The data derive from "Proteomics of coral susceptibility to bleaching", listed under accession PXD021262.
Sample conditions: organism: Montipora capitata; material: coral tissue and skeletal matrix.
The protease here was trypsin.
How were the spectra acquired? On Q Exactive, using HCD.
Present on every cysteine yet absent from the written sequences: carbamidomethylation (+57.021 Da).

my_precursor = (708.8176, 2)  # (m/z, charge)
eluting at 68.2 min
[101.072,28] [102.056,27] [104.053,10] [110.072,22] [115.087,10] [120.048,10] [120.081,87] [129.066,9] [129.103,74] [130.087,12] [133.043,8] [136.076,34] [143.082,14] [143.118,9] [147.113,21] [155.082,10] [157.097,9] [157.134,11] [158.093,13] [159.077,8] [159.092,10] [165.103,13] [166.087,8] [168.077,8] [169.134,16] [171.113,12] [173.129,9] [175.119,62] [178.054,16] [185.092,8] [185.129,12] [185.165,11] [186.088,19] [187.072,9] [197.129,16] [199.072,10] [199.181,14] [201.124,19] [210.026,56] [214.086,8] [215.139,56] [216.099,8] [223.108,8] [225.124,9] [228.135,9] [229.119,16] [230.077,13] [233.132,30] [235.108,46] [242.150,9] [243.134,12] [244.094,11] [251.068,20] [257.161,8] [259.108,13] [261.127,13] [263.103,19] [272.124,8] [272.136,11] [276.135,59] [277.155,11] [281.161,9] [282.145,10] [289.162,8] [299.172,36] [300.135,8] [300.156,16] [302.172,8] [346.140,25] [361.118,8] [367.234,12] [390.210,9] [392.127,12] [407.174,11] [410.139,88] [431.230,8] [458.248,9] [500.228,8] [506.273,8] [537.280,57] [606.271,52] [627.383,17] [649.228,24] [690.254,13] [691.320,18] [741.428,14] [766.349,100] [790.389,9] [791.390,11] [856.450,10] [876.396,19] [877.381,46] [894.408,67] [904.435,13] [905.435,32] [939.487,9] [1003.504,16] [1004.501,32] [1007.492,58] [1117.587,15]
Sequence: DFM[+15.9949]IQGGDFTNR - very strong
Elemental formula: C60H89N17O21S; Calculated monoisotopic mass: 1415.6140 Da
Fragment matches: {"175.119": "y1", "289.162": "y2", "390.210": "y3", "537.280": "y4", "766.349": "y7", "894.408": "y8", "1007.492": "y9", "263.103": "b2", "410.139": "b3", "158.093": "y1-NH3", "272.136": "y2-NH3", "691.320": "y6-H2O", "876.396": "y8-H2O", "877.381": "y8-NH3", "346.140": "b3-CH4SO", "392.127": "b3-H2O", "235.108": "a2", "230.077": "GGD internal", "299.172": "IQG internal", "101.072": "imm(Q)", "104.053": "imm(M)", "120.081": "imm(F)"}